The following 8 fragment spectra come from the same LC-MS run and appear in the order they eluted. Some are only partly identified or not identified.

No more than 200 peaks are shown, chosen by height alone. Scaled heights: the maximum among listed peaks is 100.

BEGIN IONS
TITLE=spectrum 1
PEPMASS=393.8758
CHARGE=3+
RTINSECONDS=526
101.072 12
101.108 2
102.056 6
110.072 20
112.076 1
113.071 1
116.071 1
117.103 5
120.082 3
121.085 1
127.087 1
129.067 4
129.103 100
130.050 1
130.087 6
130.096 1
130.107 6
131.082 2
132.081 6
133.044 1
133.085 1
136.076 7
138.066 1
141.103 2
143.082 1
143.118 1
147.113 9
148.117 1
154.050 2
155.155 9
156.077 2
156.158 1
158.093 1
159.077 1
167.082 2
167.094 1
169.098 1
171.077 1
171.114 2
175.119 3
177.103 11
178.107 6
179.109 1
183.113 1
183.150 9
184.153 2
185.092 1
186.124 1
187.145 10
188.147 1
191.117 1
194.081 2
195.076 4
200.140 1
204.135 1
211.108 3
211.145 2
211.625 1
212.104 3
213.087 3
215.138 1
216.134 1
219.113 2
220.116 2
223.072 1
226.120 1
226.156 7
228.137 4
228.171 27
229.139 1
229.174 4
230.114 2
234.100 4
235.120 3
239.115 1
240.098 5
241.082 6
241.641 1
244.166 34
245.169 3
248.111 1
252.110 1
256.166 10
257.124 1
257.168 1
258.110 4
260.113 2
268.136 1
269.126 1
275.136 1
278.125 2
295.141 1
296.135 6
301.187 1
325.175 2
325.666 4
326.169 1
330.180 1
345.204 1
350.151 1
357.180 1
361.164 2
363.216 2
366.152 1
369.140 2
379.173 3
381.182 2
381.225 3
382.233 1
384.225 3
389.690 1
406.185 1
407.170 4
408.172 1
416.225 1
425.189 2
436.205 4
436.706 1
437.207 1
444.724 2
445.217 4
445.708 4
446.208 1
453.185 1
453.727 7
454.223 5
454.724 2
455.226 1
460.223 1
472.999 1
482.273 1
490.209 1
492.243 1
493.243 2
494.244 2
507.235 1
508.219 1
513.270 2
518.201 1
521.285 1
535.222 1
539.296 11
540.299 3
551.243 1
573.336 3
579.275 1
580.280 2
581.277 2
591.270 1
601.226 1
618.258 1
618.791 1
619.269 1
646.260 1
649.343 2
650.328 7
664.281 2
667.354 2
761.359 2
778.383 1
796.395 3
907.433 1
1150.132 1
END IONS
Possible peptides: {"[Carbamidomethyl]-VVQEQGTHPK": 0.70}
Precursor neutral mass: 1178.606 Da
Ions assigned: Q immonium 101.072 | K immonium 101.108 | E immonium 102.056 | H immonium 110.072 | a1 129.103 | y1-NH3 130.087 | int(GT-CO) 131.082 | y1 147.113 | y1 iso1 148.117 | int(GT) 159.077 | y3²⁺ 191.117 | int(VQ-CO) 200.140 | y2-H2O 226.156 | int(VQ) 228.137 | a2 228.171 | int(VQ) iso1 229.139 | a2 iso1 229.174 | int(QE-CO) 230.114 | int(HP) 235.120 | int(TH) 239.115 | int(QE-H2O) 240.098 | y4²⁺ 241.641 | y2 244.166 | y2 iso1 245.169 | b2 256.166 | b2 iso1 257.168 | int(QE) 258.110 | int(GTH-H2O) 278.125 | int(GTH) 296.135 | y6-H2O²⁺ 325.175 | y6-NH3²⁺ 325.666 | y6-NH3²⁺ iso1 326.169 | int(VQE) 357.180 | y3-H2O 363.216 | y3 381.225 | y3 iso1 382.233 | b3 384.225 | y8-H2O²⁺ 453.727 | y8-NH3²⁺ 454.223 | y8-NH3²⁺ iso1 454.724 | y8-NH3²⁺ iso2 455.226 | b8-NH3²⁺ 460.223 | y4 482.273 | b4 513.270 | y5-H2O 521.285 | y5 539.296 | y5 iso1 540.299 | y6-H2O 649.343 | y6-NH3 650.328 | y6 667.354 | y7-H2O 778.383 | y7 796.395 | y8-NH3 907.433

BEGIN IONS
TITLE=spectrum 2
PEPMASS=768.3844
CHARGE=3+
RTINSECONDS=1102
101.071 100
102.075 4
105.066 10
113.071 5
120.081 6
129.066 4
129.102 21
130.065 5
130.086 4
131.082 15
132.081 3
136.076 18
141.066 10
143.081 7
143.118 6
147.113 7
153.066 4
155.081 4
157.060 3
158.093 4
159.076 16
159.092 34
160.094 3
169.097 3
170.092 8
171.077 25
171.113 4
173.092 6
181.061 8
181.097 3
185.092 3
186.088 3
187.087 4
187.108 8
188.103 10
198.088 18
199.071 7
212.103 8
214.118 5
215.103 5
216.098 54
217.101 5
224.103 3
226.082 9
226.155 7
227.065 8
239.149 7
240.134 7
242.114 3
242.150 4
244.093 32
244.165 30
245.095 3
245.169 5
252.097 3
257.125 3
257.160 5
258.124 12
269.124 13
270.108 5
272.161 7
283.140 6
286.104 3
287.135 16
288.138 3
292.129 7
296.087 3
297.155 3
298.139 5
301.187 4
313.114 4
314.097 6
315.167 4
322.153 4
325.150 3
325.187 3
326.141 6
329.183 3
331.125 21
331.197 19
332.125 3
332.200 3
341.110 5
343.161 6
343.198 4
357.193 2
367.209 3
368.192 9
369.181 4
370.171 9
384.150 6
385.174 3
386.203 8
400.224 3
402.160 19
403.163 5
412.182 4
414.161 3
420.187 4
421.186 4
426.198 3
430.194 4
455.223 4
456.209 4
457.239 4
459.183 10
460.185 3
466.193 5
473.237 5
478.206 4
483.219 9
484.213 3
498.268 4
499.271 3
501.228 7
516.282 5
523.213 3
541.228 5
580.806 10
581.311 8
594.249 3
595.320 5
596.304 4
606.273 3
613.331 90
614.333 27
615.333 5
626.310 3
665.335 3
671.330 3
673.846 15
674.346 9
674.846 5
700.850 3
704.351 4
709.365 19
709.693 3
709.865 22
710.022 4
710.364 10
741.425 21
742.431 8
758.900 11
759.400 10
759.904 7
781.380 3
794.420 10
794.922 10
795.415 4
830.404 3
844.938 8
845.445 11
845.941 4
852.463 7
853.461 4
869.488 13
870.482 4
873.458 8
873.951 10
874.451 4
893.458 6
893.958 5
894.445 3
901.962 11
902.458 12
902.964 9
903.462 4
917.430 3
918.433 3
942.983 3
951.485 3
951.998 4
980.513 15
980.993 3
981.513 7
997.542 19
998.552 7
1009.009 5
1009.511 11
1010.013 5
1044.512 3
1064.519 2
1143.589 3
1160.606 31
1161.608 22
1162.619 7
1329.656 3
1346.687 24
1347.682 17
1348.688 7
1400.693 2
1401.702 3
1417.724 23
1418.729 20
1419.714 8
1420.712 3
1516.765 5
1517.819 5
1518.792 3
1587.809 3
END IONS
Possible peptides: no reliable match
Precursor neutral mass: 2302.131 Da

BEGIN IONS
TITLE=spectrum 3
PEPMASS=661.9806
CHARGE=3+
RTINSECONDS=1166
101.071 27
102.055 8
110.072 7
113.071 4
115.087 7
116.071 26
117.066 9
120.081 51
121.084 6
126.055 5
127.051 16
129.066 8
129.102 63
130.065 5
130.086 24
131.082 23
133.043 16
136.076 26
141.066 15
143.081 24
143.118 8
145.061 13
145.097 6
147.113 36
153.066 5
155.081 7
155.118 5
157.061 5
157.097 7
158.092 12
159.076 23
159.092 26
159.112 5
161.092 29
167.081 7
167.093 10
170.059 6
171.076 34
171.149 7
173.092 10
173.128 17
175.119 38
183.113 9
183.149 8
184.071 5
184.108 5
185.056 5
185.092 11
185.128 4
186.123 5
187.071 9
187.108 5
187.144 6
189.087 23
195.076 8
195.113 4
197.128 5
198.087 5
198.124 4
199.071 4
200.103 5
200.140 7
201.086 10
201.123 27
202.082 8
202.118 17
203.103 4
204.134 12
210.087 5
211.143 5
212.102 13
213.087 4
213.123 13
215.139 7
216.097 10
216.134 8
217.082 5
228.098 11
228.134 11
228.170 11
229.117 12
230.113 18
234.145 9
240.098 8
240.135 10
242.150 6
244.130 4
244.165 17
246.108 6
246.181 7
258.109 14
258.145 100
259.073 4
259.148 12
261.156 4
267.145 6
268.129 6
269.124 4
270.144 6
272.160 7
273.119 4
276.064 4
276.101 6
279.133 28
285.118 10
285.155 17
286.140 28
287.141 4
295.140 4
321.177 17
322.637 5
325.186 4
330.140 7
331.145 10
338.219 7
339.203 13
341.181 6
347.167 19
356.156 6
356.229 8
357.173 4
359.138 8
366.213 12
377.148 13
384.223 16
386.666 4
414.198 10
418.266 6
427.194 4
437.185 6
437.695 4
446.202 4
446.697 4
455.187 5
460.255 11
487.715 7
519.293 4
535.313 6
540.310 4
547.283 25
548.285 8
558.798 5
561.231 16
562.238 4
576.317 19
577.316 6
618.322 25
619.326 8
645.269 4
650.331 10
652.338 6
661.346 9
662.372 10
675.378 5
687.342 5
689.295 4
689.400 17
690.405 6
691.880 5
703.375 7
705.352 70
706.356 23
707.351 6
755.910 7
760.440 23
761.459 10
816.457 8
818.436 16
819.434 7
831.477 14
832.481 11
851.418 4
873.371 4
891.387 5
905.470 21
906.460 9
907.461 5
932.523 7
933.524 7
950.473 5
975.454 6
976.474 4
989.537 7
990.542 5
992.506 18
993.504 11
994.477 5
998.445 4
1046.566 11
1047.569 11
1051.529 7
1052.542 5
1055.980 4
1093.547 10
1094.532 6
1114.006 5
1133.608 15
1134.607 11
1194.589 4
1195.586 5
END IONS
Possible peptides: {"[Carbamidomethyl]-DIQM[Oxidation]TQTTSSLSASLGDR": 0.65, "D[Carbamidomethyl]IQM[Oxidation]TQTTSSLSASLGDR": 0.05}
The site of the modification is ambiguous.
Precursor neutral mass: 1982.920 Da
Ions assigned, assuming the first: Q immonium 101.071 | a1 145.061 | y1-NH3 158.092 | y1 175.119 | int(SAS-H2O) 228.098 | int(SAS) 246.108 | a2 258.145 | a2 iso1 259.148 | b2-H2O 268.129 | int(LSA) 272.160 | y2-NH3 273.119 | b2 286.140 | b2 iso1 287.141 | y3-NH3 330.140 | y3 347.167 | int(QM[Oxidation]T-H2O) 359.138 | int(QM[Oxidation]T) 377.148 | b3 414.198 | y4 460.255 | y5 547.283 | y5 iso1 548.285 | b4 561.231 | b4 iso1 562.238 | y6 618.322 | y6 iso1 619.326 | y7-H2O 687.342 | y7 705.352 | y7 iso1 706.356 | y8 818.436 | y8 iso1 819.434 | b7-H2O 873.371 | b7 891.387 | y9 905.470 | y10 992.506 | y10 iso1 993.504 | y11 1093.547 | y12 1194.589 | y12 iso1 1195.586

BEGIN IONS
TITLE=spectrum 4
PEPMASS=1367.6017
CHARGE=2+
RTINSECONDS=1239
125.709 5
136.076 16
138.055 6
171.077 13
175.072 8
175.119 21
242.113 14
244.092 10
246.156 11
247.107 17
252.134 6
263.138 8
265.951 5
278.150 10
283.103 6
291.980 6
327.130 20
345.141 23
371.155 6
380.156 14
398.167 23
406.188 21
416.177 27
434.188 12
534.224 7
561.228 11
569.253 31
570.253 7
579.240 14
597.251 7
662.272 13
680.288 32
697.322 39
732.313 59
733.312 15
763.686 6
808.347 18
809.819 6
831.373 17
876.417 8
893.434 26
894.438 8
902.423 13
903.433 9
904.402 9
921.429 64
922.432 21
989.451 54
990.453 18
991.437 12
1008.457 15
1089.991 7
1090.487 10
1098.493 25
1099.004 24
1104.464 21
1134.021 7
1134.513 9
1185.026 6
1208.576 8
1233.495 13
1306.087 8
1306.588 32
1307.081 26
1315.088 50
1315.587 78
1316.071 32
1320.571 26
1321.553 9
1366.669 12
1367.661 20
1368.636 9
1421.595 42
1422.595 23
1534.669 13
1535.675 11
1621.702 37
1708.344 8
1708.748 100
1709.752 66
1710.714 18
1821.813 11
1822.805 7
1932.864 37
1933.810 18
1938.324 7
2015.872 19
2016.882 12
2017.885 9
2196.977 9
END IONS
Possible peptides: {"SSSTAYMELRSLTSDDSAVYYC[Carbamidomethyl]AR as its M+1 isotope": 0.90}
PTMs: carbamidomethylation on C22
Precursor neutral mass: 2733.189 Da (M+1 peak)
Residues the ladder does not order: S3-A5, M7-D16, A18-V19
Ions assigned: Y immonium 136.076 | b2 175.072 | y1 175.119 | b3-H2O 244.092 | y2 246.156 | b4-H2O 345.141 | y3 406.188 | b5-H2O 416.177 | b5 434.188 | y4 569.253 | y4 iso1 570.253 | b6-H2O 579.240 | b6 597.251 | y5 732.313 | y5 iso1 733.312 | y7 902.423 | y7 iso1 903.433 | y8 989.451 | y8 iso1 990.453 | y23-NH3²⁺ 1315.088 | y23-NH3²⁺ iso1 1315.587

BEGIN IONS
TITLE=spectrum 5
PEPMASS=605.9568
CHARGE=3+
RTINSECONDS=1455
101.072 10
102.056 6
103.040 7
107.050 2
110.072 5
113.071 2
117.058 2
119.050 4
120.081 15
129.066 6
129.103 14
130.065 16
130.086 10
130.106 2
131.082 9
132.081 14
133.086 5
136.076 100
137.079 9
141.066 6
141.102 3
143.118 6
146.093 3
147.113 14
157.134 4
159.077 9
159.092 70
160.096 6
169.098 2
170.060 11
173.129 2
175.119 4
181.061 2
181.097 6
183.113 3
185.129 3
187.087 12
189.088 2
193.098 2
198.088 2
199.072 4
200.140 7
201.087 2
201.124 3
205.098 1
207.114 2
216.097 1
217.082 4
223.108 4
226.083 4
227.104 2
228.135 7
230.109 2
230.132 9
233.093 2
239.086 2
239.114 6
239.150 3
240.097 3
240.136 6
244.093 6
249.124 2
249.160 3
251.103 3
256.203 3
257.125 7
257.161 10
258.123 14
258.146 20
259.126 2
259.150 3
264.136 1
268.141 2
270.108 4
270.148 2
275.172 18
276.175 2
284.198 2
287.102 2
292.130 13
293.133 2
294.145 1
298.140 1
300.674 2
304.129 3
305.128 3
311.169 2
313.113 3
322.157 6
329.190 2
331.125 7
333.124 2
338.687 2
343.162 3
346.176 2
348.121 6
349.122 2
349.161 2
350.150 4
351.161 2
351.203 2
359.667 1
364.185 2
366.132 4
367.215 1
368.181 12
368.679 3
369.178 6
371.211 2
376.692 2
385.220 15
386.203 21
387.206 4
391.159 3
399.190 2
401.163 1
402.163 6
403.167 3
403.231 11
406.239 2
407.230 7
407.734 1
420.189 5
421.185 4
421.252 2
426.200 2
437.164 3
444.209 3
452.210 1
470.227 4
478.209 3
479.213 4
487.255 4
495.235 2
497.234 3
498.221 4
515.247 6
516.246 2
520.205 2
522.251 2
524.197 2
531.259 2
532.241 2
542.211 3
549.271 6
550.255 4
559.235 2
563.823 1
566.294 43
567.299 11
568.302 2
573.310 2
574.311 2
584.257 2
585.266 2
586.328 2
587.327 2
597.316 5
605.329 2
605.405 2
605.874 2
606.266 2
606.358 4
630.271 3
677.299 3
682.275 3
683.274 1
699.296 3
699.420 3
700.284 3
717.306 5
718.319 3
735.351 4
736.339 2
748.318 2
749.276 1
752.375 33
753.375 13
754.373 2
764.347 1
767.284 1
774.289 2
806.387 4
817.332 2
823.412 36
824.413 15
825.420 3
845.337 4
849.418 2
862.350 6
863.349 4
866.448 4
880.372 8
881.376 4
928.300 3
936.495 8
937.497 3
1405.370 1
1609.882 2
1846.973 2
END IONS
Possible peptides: {"ASENIDSYLAWYQQK": 0.75}
Precursor neutral mass: 1814.849 Da
Ions assigned: Q immonium 101.072 | E immonium 102.056 | y1-H2O 129.103 | y1-NH3 130.086 | y1-H2O iso1 130.106 | a2 131.082 | Y immonium 136.076 | Y immonium iso1 137.079 | b2-H2O 141.066 | y1 147.113 | int(LA-CO) 157.134 | b2 159.077 | W immonium 159.092 | W immonium iso1 160.096 | int(LA) 185.129 | int(SE-CO) 189.088 | int(SE-H2O) 199.072 | int(NI-CO) 200.140 | int(EN-CO) 216.097 | int(SE) 217.082 | int(SY-CO) 223.108 | int(EN-H2O) 226.083 | int(NI) 228.135 | int(AW-CO) 230.132 | int(SY-H2O) 233.093 | int(EN) 244.093 | int(SY) 251.103 | int(QQ) 257.125 | y2-H2O 257.161 | int(AW) 258.123 | y2-NH3 258.146 | int(AW) iso1 259.126 | y2-NH3 iso1 259.150 | int(YQ-CO) 264.136 | b3-H2O 270.108 | y2 275.172 | y2 iso1 276.175 | int(YQ) 292.130 | int(YQ) iso1 293.133 | int(SEN-H2O) 313.113 | int(WY-CO) 322.157 | int(SEN) 331.125 | int(NID) 343.162 | int(SYL-H2O) 346.176 | int(DSY-H2O) 348.121 | int(DSY-H2O) iso1 349.122 | int(WY) 350.150 | int(SYL) 364.185 | int(DSY) 366.132 | y5-NH3²⁺ 368.181 | y5-NH3²⁺ iso1 368.679 | int(LAW) 371.211 | y5²⁺ 376.692 | y3-H2O 385.220 | y3-NH3 386.203 | y3-NH3 iso1 387.206 | b4 402.163 | b4 iso1 403.167 | y3 403.231 | int(YQQ) 420.189 | int(AWY) 421.185 | int(SENI) 444.209 | int(WYQ) 478.209 | int(IDSY) 479.213 | a5 487.255 | b5-H2O 497.234 | b5-NH3 498.221 | b5 515.247 | b5 iso1 516.246 | y4-NH3 549.271 | y4 566.294 | y4 iso1 567.299 | y4 iso2 568.302 | int(WYQQ) 606.266 | b6 630.271 | b7-H2O 699.296 | b7-NH3 700.284 | b7 717.306 | y5-NH3 735.351 | y5 752.375 | y5 iso1 753.375 | y5 iso2 754.373 | y6-NH3 806.387 | y6 823.412 | y6 iso1 824.413 | y6 iso2 825.420 | b8 880.372 | b8 iso1 881.376 | y7 936.495 | y7 iso1 937.497

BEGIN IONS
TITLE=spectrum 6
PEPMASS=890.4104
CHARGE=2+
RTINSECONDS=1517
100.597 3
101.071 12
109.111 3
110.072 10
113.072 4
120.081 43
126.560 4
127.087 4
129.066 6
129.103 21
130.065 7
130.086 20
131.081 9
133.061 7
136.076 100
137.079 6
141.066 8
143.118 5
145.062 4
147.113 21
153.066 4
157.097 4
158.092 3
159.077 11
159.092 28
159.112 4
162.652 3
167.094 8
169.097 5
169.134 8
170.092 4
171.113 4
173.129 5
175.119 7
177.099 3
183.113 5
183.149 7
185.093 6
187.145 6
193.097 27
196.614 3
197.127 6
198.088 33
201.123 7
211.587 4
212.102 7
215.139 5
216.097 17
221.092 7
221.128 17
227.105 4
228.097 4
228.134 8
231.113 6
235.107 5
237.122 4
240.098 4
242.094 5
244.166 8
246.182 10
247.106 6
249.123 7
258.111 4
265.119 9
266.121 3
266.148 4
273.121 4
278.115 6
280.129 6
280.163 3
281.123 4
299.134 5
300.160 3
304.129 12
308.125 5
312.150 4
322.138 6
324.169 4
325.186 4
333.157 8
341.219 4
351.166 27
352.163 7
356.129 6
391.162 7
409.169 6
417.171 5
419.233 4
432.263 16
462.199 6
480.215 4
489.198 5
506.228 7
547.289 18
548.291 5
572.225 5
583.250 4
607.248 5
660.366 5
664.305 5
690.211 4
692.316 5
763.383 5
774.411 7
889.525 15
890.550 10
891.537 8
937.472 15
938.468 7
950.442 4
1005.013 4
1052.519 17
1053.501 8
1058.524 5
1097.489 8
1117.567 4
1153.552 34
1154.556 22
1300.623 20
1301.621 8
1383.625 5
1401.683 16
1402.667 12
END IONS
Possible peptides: {"ASGYTFTS[Formyl]YDINWVK": 0.90}
PTMs: formylation on S8
Precursor neutral mass: 1778.806 Da
Residues the ladder does not order: A1-S2, D10-N12
Ions assigned: F immonium 120.081 | y1-H2O 129.103 | y1-NH3 130.086 | a2 131.081 | Y immonium 136.076 | Y immonium iso1 137.079 | b2-H2O 141.066 | int(SG) 145.062 | y1 147.113 | b2 159.077 | W immonium 159.092 | int(GY-CO) 193.097 | b3-H2O 198.088 | b3 216.097 | int(GY) 221.092 | int(TF-CO) 221.128 | int(IN) 228.134 | int(TF-H2O) 231.113 | int(YT-CO) 237.122 | y2 246.182 | int(YT-H2O) 247.106 | int(TF) 249.123 | int(YT) 265.119 | int(YT) iso1 266.121 | int(GYT-H2O) 304.129 | int(SGY) 308.125 | int(GYT) 322.138 | int(SGYT) 409.169 | y3 432.263 | b5-H2O 462.199 | b5 480.215 | int(YDIN) 506.228 | y6 774.411 | y7 937.472 | y7 iso1 938.468 | y8 1052.519 | y9 1153.552 | y9 iso1 1154.556 | y10 1300.623 | y10 iso1 1301.621 | y11 1401.683

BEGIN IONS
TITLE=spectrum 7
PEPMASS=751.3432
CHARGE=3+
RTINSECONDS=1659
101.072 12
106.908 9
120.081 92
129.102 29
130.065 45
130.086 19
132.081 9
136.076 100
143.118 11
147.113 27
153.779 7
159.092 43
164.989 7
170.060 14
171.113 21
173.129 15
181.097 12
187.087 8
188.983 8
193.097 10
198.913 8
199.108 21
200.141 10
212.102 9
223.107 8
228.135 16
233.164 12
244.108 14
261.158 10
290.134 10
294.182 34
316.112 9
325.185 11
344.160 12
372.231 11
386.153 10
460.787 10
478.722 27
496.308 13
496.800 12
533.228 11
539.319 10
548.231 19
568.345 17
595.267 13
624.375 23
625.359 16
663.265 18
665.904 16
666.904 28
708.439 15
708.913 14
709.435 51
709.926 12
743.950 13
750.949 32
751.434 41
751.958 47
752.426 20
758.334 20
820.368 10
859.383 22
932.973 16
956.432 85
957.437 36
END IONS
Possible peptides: {"WMGWINTYSGVPTYADDFK as its M+1 isotope": 0.90}
PTMs: none
Precursor neutral mass: 2251.008 Da (M+1 peak)
Residues the ladder does not order: W1-V11, A15-D17
Ions assigned: F immonium 120.081 | y1-H2O 129.102 | y1-NH3 130.086 | Y immonium 136.076 | y1 147.113 | W immonium 159.092 | int(PT-CO) 171.113 | int(PT-H2O) 181.097 | int(PT) 199.108 | int(IN-CO) 200.141 | int(IN) 228.135 | int(GW) 244.108 | a2 290.134 | y2 294.182 | y8²⁺ 478.722 | int(PTYAD) 548.231 | y5 595.267 | int(PTYADD) 663.265 | y6 758.334 | y7 859.383 | y8 956.432 | y8 iso1 957.437

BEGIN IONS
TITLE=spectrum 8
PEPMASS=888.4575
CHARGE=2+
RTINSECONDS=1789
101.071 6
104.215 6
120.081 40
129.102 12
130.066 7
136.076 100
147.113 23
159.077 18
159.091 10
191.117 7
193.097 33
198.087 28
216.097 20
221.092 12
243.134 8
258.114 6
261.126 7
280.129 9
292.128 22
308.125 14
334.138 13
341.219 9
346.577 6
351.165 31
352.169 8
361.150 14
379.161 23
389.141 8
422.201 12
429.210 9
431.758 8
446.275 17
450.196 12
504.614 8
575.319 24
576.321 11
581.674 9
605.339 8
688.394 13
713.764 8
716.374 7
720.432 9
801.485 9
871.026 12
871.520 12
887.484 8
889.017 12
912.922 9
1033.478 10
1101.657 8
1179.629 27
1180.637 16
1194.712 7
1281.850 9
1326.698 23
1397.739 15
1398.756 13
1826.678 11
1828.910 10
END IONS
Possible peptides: {"ASGYAFTNYLIE[Methyl]WVK": 0.25}
Precursor neutral mass: 1774.900 Da
Ions assigned: F immonium 120.081 | y1-H2O 129.102 | Y immonium 136.076 | y1 147.113 | b2 159.077 | W immonium 159.091 | int(GY-CO) 193.097 | b3-H2O 198.087 | b3 216.097 | int(GY) 221.092 | int(GYA) 292.128 | int(SGY) 308.125 | a4 351.165 | a4 iso1 352.169 | b4-H2O 361.150 | b4 379.161 | a5 422.201 | int(E[Methyl]WV) 429.210 | b5 450.196 | y4 575.319 | y4 iso1 576.321 | y5 688.394 | y6 801.485 | y9 1179.629 | y9 iso1 1180.637 | y10 1326.698 | y11 1397.739

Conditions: Enzyme: trypsin. Setup: Q Exactive HF, HCD.